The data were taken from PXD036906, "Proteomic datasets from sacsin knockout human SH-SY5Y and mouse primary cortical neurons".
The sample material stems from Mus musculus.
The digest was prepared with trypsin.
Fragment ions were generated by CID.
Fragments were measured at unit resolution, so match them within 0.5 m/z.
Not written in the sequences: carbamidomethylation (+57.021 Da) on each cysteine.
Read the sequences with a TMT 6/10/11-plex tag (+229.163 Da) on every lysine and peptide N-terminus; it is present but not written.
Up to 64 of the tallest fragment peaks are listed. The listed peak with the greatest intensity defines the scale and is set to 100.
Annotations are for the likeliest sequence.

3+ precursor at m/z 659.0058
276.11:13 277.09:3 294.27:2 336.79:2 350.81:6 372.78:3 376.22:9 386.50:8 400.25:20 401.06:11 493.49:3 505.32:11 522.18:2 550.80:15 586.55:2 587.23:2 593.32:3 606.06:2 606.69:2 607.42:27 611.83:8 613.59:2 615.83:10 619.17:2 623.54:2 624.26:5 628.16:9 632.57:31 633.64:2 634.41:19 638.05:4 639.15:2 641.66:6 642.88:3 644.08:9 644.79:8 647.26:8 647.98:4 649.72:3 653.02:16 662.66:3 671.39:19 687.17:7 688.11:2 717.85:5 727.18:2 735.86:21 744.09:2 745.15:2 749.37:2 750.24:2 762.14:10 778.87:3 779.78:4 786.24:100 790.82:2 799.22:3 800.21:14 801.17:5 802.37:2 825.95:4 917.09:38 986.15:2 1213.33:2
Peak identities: 376.22 y1 +K; 505.32 y2 +E; 634.41 y3 +E; 762.14 y4 +Q; 607.42 b8++; 671.39 b9++ +Q; 735.86 b10++ +E; 800.21 b11++ +E; 593.32 b3-H2O; 550.80 b7++ or y7-H2O++; 653.02 prec-H2O+++
What it could be:
- LHMDMENLQEEK (confident, 99%)
Calculated mass: 1973.9956 Da
Error: -0.0 ppm
Share of listed intensity explained: 30%
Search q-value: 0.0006
Protein: Sarcolemmal membrane-associated protein (Slmap, Q3URD3)
Position in protein: 572-583
Taxon: Mus musculus
Observed mass: 1973.996 Da